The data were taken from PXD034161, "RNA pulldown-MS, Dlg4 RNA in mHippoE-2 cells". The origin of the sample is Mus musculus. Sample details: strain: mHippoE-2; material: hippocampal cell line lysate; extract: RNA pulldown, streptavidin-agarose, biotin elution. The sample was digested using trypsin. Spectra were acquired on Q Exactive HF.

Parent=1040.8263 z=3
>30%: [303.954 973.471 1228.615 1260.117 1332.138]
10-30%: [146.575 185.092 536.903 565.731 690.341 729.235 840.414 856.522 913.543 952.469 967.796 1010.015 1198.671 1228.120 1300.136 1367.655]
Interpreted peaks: y8 at 913.543, y11 +PTS at 1198.671, y23^2+ at 1260.117, y25^2+ +GS at 1332.138, y26^2+ +A at 1367.655, y28^3+ +PS at 973.471, y23-CH4SO^2+ at 1228.120, y25-CH4SO^2+ at 1300.136, y23-CH4SO^2+ M+1 at 1228.615
Rank 1: DSPSAGSPM(ox)EQSESTLSQSPTSPTTRPTLK
P(correct): 60%